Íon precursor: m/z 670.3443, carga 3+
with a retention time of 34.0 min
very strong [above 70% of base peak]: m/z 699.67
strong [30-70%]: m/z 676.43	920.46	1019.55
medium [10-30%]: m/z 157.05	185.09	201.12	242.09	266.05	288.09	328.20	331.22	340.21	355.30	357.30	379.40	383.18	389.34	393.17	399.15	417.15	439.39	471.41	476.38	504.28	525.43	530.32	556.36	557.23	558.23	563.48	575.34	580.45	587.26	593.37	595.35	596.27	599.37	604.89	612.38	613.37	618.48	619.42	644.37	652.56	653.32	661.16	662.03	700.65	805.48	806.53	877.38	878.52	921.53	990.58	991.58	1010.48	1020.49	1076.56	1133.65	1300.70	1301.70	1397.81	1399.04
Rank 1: AIGAGAGNPPALVDETADIEK
ID confidence: near certain
PTMs: none | Monoisotopic mass: 2008.0113 Da | Precursor error: -0.1 ppm | Explained intensity: 49% | Backbone bonds with an ion: 12 of 20 | Neutral mass: 2008.011 Da | Order not fixed by the main ion series: A1-I2, A4-N8, P10-A11, I19-K21
Identified fragments:
* 389.34 = y3
* 504.28 = y4
* 575.34 = y5
* 676.43 = y6
* 805.48 = y7
* 920.46 = y8
* 1019.55 = y9
* 1300.70 = y12
* 1397.81 = y13
* 699.67 = y13 2+
* 185.09 = b2
* 242.09 = b3
* 612.38 = b8
* 877.38 = b11
* 439.39 = b11 2+
* 990.58 = b12
* 595.35 = b8-NH3
* 613.37 = b8 isotope
* 878.52 = b11 isotope
* 921.53 = y8 isotope
* 1020.49 = y9 isotope
* 1301.70 = y12 isotope

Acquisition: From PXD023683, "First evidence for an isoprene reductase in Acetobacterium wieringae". Pooled cell aggregates bead-beaten, 30 kDa filter washed, FASP with DTT/iodoacetamide and trypsin; nanoLC C18 30 min gradient, Orbitrap Fusion Lumos positive ESI data-dependent acquisition, label-free. Recorded for this sample: organism: enrichment culture (Acetobacterium wieringae and Comamonas sp.); material: cells; medium: H2/bicarbonate minimal medium; treatment: isoprene; time: 10 days. The sample was digested using trypsin. Fragmentation by HCD; spectra measured on Orbitrap Fusion Lumos. Low-resolution MS/MS; allow 0.5 m/z on fragment masses.